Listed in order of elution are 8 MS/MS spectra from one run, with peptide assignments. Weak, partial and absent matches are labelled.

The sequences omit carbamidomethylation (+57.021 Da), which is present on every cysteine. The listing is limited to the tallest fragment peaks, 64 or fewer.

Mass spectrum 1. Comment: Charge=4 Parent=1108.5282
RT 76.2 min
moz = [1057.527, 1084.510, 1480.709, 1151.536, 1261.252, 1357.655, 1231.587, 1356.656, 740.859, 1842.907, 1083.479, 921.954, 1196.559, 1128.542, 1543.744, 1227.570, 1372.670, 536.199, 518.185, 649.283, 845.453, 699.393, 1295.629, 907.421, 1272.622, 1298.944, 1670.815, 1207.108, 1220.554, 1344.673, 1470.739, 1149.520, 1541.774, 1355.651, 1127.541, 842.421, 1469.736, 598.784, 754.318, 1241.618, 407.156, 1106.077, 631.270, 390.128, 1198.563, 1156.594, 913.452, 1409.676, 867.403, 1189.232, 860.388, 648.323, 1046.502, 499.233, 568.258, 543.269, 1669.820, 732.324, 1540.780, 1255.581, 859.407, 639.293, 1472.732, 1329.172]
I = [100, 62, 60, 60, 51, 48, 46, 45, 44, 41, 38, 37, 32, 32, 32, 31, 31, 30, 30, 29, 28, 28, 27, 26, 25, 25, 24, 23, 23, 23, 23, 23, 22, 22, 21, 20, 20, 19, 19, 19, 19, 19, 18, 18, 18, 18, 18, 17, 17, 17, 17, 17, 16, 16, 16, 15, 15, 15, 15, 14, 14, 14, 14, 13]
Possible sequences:
1) EDYQLTDISDDDYLSLMSDNGELREDLKVPDGEVGSQLR isolated at M+1	good
Formula: C186H293N49O74S
Calculated mass: 4429.0391 Da
Interpreted peaks: 845.45 y8 | 1057.53 y10 | 1156.59 y11 | 699.39 y13++ | 1106.08 y20++ | 1207.11 y22++ | 1272.62 y23++ | 1329.17 y24++ | 1372.67 y25++ | 1151.54 y31+++ | 1189.23 y32+++ | 1227.57 y33+++ | 1261.25 y34+++ | 1298.94 y35+++ | 536.20 b4 | 649.28 b5 | 390.13 b3-H2O | 518.19 b4-H2O | 631.27 b5-H2O | 732.32 b6-H2O | 407.16 internal-DYQ

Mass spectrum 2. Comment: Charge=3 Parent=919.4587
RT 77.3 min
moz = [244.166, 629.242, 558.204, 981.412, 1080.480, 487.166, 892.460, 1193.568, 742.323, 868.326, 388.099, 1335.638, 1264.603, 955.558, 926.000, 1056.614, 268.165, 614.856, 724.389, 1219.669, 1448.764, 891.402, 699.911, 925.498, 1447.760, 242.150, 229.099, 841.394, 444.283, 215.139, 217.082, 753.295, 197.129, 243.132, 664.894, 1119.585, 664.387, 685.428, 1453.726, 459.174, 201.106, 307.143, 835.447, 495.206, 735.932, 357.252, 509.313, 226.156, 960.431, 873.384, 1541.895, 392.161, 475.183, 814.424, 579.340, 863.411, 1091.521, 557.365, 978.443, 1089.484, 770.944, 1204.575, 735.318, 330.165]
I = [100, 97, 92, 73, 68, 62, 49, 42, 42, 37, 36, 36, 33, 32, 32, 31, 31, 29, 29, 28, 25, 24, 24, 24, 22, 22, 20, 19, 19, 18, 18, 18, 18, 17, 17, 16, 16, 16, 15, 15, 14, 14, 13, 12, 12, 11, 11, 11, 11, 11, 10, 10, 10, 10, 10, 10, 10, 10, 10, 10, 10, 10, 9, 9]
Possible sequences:
1) LEDTFEGVSELSPMYTGNVQISIPK isolated at M+2	firm
Formula: C122H192N28O42S
Calculated mass: 2753.3470 Da
Interpreted peaks: 244.17 y2 | 357.25 y3 | 444.28 y4 | 557.37 y5 | 685.43 y6 | 955.56 y9 | 1056.61 y10 | 1219.67 y11 | 1447.76 y13 | 724.39 y13++ | 243.13 b2 | 735.32 b6 | 891.40 b8 | 978.44 b9 | 226.16 y2-H2O | 873.38 b8-H2O | 960.43 b9-H2O | 1089.48 b10-H2O | 215.14 a2 | 330.17 a3 | 863.41 a8 | 392.16 internal-PMY | 1448.76 y13 M+1

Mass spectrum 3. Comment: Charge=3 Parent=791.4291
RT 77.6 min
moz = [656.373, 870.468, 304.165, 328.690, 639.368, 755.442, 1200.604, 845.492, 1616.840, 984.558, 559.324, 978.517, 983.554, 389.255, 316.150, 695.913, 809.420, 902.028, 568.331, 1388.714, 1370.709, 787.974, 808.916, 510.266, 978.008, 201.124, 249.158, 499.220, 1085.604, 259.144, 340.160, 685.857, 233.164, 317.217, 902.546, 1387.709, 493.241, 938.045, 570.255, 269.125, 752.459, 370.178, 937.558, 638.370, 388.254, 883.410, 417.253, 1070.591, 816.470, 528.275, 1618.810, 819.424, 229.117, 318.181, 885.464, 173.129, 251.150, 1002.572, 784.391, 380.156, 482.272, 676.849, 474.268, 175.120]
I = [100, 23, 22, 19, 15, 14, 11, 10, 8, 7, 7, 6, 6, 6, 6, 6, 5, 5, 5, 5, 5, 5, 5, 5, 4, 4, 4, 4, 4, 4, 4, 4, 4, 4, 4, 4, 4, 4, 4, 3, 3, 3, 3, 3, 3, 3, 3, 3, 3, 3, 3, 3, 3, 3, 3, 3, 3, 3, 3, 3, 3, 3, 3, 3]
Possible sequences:
1) VGFLGFLHLTDTSLDVPGNAGLK isolated at M+1	firm
Formula: C109H171N27O32
Calculated mass: 2370.2583 Da
Interpreted peaks: 317.22 y3 | 388.25 y4 | 559.32 y6 | 656.37 y7 | 328.69 y7++ | 755.44 y8 | 870.47 y9 | 983.55 y10 | 1070.59 y11 | 1387.71 y14 | 819.42 y16++ | 978.01 y19++ | 304.17 b3 | 417.25 b4 | 474.27 b5 | 984.56 b9 | 1085.60 b10 | 1388.71 b13 | 1616.84 b15 | 808.92 b15++ | 1370.71 b13-H2O | 685.86 b13-H2O++ | 389.26 a4 | 173.13 internal-SL-CO | 201.12 internal-SL | 229.12 internal-LD | 251.15 internal-LH | 269.13 internal-PGN | 316.15 internal-SLD | 318.18 internal-GFL | 340.16 internal-PGNA | 510.27 internal-PGNAGL | 809.42 b15++ M+1 | 978.52 y19++ M+1

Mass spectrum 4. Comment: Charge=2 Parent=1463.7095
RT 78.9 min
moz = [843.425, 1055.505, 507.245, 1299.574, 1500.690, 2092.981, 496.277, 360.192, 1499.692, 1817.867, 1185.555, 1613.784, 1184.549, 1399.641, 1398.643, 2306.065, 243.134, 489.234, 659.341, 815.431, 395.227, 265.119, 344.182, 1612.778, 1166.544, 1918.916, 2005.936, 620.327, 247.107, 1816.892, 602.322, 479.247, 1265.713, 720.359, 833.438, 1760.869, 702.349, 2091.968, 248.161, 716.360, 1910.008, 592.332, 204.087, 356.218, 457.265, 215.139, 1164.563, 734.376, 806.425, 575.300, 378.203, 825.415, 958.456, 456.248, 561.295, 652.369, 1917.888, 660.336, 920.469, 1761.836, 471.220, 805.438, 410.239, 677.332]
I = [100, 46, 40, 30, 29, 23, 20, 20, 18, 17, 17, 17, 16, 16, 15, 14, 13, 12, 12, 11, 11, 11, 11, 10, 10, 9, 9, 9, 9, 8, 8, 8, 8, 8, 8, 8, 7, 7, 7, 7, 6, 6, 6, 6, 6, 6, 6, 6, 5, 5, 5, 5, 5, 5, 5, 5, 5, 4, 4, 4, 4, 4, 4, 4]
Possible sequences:
1) YTIEIGGVSSTGFLTVDEPDPSYTFTK isolated at M+2	firm
Formula: C133H198N28O46
Calculated mass: 2923.4015 Da
Interpreted peaks: 248.16 y2 | 395.23 y3 | 496.28 y4 | 659.34 y5 | 843.43 y7 | 958.46 y8 | 1055.51 y9 | 1184.55 y10 | 1299.57 y11 | 1398.64 y12 | 1499.69 y13 | 1612.78 y14 | 2091.97 y19 | 265.12 b2 | 378.20 b3 | 507.25 b4 | 620.33 b5 | 734.38 b7 | 833.44 b8 | 920.47 b9 | 479.25 y4-NH3 | 825.42 y7-H2O | 1166.54 y10-H2O | 247.11 b2-H2O | 360.19 b3-H2O | 489.23 b4-H2O | 602.32 b5-H2O | 716.36 b7-H2O | 815.43 b8-H2O | 592.33 a5 | 215.14 internal-TI | 243.13 internal-IE | 344.18 internal-TIE | 356.22 internal-IEI | 457.27 internal-TIEI | 1185.56 y10 M+1 | 1399.64 y12 M+1 | 1500.69 y13 M+1 | 1613.78 y14 M+1 | 2092.98 y19 M+1

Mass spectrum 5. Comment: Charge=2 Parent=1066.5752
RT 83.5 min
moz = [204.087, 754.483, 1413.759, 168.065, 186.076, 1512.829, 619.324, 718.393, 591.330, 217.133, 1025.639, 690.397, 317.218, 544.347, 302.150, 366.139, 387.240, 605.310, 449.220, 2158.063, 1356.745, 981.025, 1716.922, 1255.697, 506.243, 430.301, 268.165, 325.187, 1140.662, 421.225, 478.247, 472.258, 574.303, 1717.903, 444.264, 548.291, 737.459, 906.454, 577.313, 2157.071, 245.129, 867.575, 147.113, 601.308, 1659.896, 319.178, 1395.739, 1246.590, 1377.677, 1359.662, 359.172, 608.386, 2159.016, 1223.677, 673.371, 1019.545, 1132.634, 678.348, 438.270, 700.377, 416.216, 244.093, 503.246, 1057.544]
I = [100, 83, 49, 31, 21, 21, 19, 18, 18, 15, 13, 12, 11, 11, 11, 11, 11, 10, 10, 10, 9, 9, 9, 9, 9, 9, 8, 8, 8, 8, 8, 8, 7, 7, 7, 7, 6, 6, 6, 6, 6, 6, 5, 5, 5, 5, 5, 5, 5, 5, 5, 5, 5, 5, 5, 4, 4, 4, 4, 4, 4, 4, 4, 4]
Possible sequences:
1) LGPFGFVGTDDGTIPLNLGLK isolated at M+1	firm
Formula: C99H155N23O29
Calculated mass: 2130.1361 Da
Interpreted peaks: 147.11 y1 | 317.22 y3 | 430.30 y4 | 544.35 y5 | 754.48 y7 | 867.58 y8 | 1025.64 y10 | 1140.66 y11 | 1255.70 y12 | 1356.75 y13 | 1413.76 y14 | 1512.83 y15 | 1659.90 y16 | 1716.92 y17 | 981.03 y19++ | 268.17 b3 | 472.26 b5 | 619.32 b6 | 718.39 b7 | 1377.68 b14 | 737.46 y7-NH3 | 1395.74 y14-H2O | 601.31 b6-H2O | 700.38 b7-H2O | 1359.66 b14-H2O | 444.26 a5 | 591.33 a6 | 690.40 a7 | 217.13 internal-PF-CO | 245.13 internal-PF | 302.15 internal-GPF | 325.19 internal-PLN | 359.17 internal-GPFG | 438.27 internal-IPLN | 449.22 internal-PFGF | 548.29 internal-PFGFV | 605.31 internal-PFGFVG

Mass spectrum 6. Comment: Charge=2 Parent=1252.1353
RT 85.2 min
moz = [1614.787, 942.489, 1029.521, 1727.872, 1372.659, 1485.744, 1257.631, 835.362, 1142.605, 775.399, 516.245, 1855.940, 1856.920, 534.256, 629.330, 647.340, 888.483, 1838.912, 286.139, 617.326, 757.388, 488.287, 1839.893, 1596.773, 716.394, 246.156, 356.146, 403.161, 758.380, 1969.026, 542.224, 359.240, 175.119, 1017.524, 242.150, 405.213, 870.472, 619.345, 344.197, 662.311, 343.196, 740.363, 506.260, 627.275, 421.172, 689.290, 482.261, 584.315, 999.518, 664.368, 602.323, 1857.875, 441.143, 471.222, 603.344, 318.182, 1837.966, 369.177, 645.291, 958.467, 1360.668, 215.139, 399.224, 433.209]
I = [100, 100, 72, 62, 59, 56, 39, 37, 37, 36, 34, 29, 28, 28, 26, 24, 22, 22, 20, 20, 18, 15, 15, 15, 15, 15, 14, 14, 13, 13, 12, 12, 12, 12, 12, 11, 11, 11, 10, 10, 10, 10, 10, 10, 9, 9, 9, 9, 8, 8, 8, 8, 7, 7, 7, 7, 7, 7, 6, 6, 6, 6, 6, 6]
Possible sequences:
1) LGDFTLQIELDDLSPEVEEIAR isolated at M+1	firm
Formula: C110H176N26O40
Calculated mass: 2501.2537 Da
Interpreted peaks: 175.12 y1 | 246.16 y2 | 359.24 y3 | 488.29 y4 | 617.33 y5 | 716.39 y6 | 942.49 y8 | 1029.52 y9 | 1142.61 y10 | 1257.63 y11 | 1372.66 y12 | 1485.74 y13 | 1614.79 y14 | 1727.87 y15 | 1855.94 y16 | 1969.03 y17 | 286.14 b3 | 433.21 b4 | 534.26 b5 | 647.34 b6 | 775.40 b7 | 888.48 b8 | 1017.52 b9 | 1360.67 b12 | 1596.77 y14-H2O | 1838.91 y16-NH3 | 516.25 b5-H2O | 757.39 b7-H2O | 870.47 b8-H2O | 999.52 b9-H2O | 405.21 a4 | 506.26 a5 | 619.35 a6 | 215.14 internal-TL | 242.15 internal-LQ | 343.20 internal-TLQ | 421.17 internal-GDFT

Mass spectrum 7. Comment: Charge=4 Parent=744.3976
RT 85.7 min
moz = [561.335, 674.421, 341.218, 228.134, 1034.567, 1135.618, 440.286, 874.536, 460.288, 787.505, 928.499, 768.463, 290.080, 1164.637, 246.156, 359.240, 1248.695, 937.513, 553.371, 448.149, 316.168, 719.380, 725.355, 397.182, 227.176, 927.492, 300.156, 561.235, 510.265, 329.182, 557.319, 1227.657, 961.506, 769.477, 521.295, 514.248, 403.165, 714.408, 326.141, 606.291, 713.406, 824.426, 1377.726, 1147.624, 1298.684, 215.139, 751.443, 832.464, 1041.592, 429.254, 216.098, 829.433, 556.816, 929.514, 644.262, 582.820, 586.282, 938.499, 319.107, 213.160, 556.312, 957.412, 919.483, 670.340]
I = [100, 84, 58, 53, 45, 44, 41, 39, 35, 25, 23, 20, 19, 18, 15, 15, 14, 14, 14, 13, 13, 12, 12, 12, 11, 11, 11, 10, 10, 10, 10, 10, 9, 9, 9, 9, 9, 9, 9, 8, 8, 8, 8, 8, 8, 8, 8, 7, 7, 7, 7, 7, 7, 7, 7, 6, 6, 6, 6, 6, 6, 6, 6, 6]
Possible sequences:
1) NILVLNTPGGNAISACELTCSLITTLAR isolated at M+2	firm
Formula: C126H218N36O42S2
Calculated mass: 2971.5471 Da
Interpreted peaks: 246.16 y2 | 359.24 y3 | 460.29 y4 | 561.34 y5 | 674.42 y6 | 787.51 y7 | 874.54 y8 | 1034.57 y9 | 1135.62 y10 | 1248.70 y11 | 228.13 b2 | 341.22 b3 | 440.29 b4 | 553.37 b5 | 768.46 b7 | 1164.64 b12 | 429.25 y8-NH3++ | 213.16 internal-LV | 215.14 internal-LT | 216.10 internal-NT | 227.18 internal-IL | 290.08 internal-CE | 319.11 internal-SAC | 329.18 internal-LNT | 397.18 internal-PGGNA | 403.17 internal-CEL | 448.15 internal-SACE | 510.27 internal-PGGNAI

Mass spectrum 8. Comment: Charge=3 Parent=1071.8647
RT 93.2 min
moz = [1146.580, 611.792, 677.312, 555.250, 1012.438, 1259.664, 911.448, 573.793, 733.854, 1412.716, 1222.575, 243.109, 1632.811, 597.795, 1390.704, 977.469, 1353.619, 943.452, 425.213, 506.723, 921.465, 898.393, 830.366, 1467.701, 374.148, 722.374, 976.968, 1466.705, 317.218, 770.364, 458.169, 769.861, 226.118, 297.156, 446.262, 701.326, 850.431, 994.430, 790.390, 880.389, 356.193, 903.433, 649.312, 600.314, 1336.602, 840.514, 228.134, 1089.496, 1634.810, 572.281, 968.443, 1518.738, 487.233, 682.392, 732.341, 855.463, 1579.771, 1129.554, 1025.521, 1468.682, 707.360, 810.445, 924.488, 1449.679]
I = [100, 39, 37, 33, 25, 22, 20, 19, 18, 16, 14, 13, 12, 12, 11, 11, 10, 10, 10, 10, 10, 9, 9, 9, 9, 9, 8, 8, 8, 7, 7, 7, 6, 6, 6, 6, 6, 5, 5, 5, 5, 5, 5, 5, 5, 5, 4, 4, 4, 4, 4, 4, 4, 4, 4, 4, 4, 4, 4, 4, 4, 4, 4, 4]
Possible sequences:
1) MPDNPETINPLMLINQMLPQAQFEEIGK isolated at M+2	fair
2) PMDNPETINPLMLINQMLPQAQFEEIGK isolated at M+2	speculative
The peaks leave doubt about the order of one residue pair.
Interpreted peaks (top candidate): 317.22 y3 | 446.26 y4 | 722.37 y6 | 850.43 y7 | 921.47 y8 | 1146.58 y10 | 573.79 y10++ | 1259.66 y11 | 1390.70 y12 | 1632.81 y14 | 458.17 b4 | 898.39 b8 | 1012.44 b9 | 1222.58 b11 | 1353.62 b12 | 1466.71 b13 | 1579.77 b14 | 1129.55 y10-NH3 | 880.39 b8-H2O | 994.43 b9-H2O | 1336.60 b12-NH3 | 1449.68 b13-NH3 | 226.12 internal-PQ | 228.13 internal-IN | 243.11 internal-NQ | 297.16 internal-PQA | 356.19 internal-INQ | 374.15 internal-NQM | 425.21 internal-PQAQ | 487.23 internal-INQM | 572.28 internal-PQAQF | 682.39 internal-PLMLIN | 701.33 internal-PQAQFE | 1467.70 b13 M+1

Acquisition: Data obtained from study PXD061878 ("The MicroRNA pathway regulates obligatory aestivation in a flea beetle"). The biological material was derived from Psylliodes chrysocephalus. The sample: material: whole body, adult females (pool of 4). The proteins were cleaved with trypsin. The peptide ions were fragmented by HCD; the mass spectrometer was Q Exactive.